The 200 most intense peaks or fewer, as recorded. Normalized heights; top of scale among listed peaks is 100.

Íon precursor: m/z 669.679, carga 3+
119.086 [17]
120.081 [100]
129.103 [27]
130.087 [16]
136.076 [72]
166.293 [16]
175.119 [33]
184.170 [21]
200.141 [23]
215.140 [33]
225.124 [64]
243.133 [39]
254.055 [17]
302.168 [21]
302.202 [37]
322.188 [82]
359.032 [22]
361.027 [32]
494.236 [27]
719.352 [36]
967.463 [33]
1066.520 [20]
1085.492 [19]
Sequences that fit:
#1 IEAELEAGKVTFPGENFR - 90%
Protein: phosphopyruvate hydratase (PHATRDRAFT_56468, B7GEF2); Position in protein: 459-476; Organism: Phaeodactylum tricornutum; Measured neutral mass: 2006.015 Da
Peak identities:
120.08,imm F
175.12,y1
215.14,a2
225.12,b2-18
243.13,b2
322.19,y2
719.35,y6
967.46,y8
1066.52,y9

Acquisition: The sample was prepared from Phaeodactylum tricornutum. Peptides were produced with trypsin as the protease. Fragmentation: HCD; instrument: Q Exactive HF.